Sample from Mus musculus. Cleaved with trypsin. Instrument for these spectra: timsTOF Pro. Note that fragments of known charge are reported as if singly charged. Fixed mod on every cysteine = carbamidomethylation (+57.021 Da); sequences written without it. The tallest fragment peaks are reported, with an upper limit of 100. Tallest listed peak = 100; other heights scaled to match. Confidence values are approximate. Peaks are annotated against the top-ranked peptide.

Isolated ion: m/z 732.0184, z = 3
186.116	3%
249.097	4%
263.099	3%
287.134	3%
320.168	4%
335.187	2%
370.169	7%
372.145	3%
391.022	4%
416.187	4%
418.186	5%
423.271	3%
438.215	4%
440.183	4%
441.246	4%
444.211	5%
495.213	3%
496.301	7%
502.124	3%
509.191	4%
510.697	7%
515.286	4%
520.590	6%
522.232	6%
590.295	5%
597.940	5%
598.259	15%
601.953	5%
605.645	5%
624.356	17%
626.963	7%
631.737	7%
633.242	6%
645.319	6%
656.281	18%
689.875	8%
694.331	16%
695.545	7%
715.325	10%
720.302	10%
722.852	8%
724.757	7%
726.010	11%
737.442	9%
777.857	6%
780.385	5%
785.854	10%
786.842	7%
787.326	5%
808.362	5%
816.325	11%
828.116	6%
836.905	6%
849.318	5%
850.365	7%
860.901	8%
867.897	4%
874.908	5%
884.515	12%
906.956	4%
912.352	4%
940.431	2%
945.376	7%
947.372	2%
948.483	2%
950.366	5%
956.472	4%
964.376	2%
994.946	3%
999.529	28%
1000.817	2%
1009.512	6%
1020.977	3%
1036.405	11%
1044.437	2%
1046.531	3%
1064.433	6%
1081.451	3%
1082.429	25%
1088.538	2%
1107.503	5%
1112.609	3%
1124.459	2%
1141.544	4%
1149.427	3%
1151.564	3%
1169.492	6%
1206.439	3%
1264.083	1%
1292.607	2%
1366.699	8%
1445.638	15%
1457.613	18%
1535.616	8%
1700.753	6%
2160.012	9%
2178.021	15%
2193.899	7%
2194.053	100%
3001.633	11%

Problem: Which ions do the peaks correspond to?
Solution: 496.301 is y4+; 624.356 is y5+ +Q; 737.442 is y6+ +I; 884.515 is y7+ +F; 999.529 is y8+ +D; 1112.609 is y9+ +L; 689.875 is y11++ +EH; 906.956 is y14++ +YRD; 816.325 is b6+; 945.376 is b7+ +E; 1082.429 is b8+ +H; 598.259 is b9++ +L; 1457.613 is b11+ +DF; 785.854 is b12++ +I; 249.097 is b2-H2O+; 1064.433 is b8-H2O+; 720.302 is b11-H2O++; 726.010 is precursor-H2O+++; 2194.053 is precursor+

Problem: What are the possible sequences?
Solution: EHDYRDEHLDFIQAHLR, 0.99